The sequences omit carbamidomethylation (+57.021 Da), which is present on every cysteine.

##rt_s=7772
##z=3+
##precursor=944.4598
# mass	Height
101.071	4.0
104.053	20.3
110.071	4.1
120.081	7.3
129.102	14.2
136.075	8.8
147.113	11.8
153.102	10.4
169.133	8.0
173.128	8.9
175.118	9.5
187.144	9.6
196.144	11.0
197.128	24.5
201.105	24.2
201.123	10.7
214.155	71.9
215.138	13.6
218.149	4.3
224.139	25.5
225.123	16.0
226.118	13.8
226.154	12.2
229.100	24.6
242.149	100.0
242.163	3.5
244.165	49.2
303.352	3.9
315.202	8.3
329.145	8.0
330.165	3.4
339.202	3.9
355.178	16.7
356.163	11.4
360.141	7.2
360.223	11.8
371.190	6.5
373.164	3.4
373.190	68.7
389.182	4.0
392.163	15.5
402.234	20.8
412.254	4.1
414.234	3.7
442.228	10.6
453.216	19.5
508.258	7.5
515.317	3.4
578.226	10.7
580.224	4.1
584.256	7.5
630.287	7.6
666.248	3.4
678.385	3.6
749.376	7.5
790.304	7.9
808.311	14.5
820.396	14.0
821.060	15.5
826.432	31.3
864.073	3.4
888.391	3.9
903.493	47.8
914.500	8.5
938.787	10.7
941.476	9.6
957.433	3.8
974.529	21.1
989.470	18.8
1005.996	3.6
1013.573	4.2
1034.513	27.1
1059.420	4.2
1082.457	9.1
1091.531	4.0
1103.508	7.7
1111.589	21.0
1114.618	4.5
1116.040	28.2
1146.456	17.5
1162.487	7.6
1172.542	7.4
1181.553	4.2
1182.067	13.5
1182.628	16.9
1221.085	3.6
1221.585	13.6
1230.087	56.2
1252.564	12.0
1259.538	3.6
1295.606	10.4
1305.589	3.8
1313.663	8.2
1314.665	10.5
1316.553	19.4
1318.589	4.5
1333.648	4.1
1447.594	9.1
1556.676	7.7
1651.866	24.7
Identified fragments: {"y1 +K": 147.113, "y2 +P": 244.165, "y3 +A": 315.202, "y4 +S": 402.234, "y5 +I": 515.317, "y6 +Y": 678.385, "y8 +PQ": 903.493, "y9 +A": 974.529, "y10 +H": 1111.589, "y11 +A": 1182.628, "y12 +M": 1313.663, "y15 +PQL": 1651.866, "y15++": 826.432, "y17++ +TE": 941.476, "y18++ +E": 1005.996, "y19++ +G": 1034.513, "y20++ +Y": 1116.040, "y21++ +M": 1181.553, "y22++ +P": 1230.087, "y22+++": 820.396, "y23++ +M": 1295.606, "y23+++": 864.073, "b2 +QL": 242.149, "b3 +M": 373.190, "y1-H2O": 129.102, "y2-H2O": 226.154, "y22-H2O++": 1221.085, "y22-NH3++": 1221.585, "b2-H2O": 224.139, "b2-NH3": 225.123, "b3-H2O": 355.178, "b3-NH3": 356.163, "b4-NH3": 453.216, "b5-NH3": 584.256, "b10-H2O": 1162.487, "b11-H2O": 1259.538, "a1": 101.071, "a2": 214.155, "parent-NH3+++": 938.787, "IS-CO internal": 173.128, "MP-CO internal": 201.105, "IS internal": 201.123, "PQ internal": 226.118, "MP internal": 229.100, "PQL internal": 339.202, "MPM internal": 360.141, "PQY internal": 389.182, "PMY internal": 392.163, "PMYGE internal": 578.226, "imm M": 104.053, "imm H": 110.071, "imm Y": 136.075, "y12 isotope": 1314.665}
Ranking:
- QLMPMYGETEPQLMAHAPQYISAPK: secure
Modified residues: none; Monoisotopic mass: 2830.3492 Da; Precursor error: +2.9 ppm; Cleavages seen: 19 of 24; Observed mass: 2830.358 Da

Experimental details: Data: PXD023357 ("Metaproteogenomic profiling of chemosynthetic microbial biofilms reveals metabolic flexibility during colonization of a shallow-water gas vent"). Conditions of this sample: organism: microbial mat metagenome (Epsilon- and Gammaproteobacteria); material: filamentous microbial biofilm; setting: shallow-water marine gas vent, about 3 m depth; extract: total protein, Laemmli buffer and urea, in-gel trypsin digest; method: label-free nanoLC-MS/MS, C18, Q Exactive HF, data-dependent acquisition. The proteins had been digested by trypsin.